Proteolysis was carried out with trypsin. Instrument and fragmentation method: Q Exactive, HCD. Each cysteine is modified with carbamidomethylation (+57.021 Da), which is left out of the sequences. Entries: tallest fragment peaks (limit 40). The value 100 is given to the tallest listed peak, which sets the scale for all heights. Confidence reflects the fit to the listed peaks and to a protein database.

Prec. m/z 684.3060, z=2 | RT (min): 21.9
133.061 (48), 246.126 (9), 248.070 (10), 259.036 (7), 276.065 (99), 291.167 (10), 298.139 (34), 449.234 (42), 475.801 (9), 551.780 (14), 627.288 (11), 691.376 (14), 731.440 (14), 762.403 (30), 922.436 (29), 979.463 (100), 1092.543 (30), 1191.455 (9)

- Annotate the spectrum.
  248.070 → a2
276.065 → b2
291.167 → y3
449.234 → y5
691.376 → y6
762.403 → y7
922.436 → y8
979.463 → y9
1092.543 → y10

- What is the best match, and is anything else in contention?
  - DCLGCAK[+114.0429]TGSGK (confident, 99%)

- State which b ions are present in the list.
  b2.

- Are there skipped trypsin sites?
  Missed cleavages: none.

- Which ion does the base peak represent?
  The ion at m/z 979.463 is y9, corresponding to the last 9 residues (GCAKTGSGK), charge 1+.

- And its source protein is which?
  Probable ATP-dependent RNA helicase DDX49 (Ddx49, Q4FZF3), residues 41 to 52.